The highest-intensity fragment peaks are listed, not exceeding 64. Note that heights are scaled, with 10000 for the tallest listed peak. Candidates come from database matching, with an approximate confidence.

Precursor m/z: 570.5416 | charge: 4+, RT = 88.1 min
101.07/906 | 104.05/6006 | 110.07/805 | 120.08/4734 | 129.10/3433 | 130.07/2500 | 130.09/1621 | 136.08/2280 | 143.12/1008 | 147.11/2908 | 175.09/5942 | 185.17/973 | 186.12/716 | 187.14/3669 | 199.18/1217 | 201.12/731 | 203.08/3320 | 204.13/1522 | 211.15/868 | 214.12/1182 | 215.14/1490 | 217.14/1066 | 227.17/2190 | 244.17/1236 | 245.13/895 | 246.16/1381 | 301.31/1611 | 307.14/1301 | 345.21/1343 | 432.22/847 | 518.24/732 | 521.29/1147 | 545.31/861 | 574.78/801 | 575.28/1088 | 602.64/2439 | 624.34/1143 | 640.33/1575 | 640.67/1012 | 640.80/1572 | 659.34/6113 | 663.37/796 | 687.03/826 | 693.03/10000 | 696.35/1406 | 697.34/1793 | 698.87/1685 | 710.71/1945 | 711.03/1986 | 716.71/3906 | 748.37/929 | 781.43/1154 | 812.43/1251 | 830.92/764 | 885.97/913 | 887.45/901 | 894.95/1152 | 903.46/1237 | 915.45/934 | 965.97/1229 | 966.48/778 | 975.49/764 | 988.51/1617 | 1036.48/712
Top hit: MATGIEDSELRRTLQSLACGK, 99%
Modified residues: none
Molecular formula: C93H163N29O33S2
Calculated mass: 2278.1410 Da
Bond coverage: 9 of 20
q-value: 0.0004
Species: Mus musculus
Labelled peaks: 693.03 -> y19^3; 659.34 -> y18^3; 104.05 -> immonium M; 175.09 -> a2; 716.71 -> y20^3; 187.14 -> internal-TL-28; 129.10 -> y1-18; 203.08 -> b2; 147.11 -> y1; 602.64 -> y16^3; 130.09 -> y1-17; 988.51 -> y18^2; 204.13 -> y2; 215.14 -> internal-TL; 307.14 -> y3; 903.46 -> y16^2; 781.43 -> y14^2; 894.95 -> b16^2; 521.29 -> y14^3; 101.07 -> immonium Q; 201.12 -> internal-SL; 186.12 -> y2-18

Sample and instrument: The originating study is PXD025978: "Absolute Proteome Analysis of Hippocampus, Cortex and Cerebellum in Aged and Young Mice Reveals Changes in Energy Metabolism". The biological material was derived from Mus musculus. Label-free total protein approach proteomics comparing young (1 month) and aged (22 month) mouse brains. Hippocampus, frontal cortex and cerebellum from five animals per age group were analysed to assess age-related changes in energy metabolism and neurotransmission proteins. Conditions of this sample: strain: C57BL/10J; extract: SDS lysate, MED FASP LysC and trypsin digest. Digestion enzyme: trypsin. Fragmentation by HCD; spectra measured on Q Exactive HF.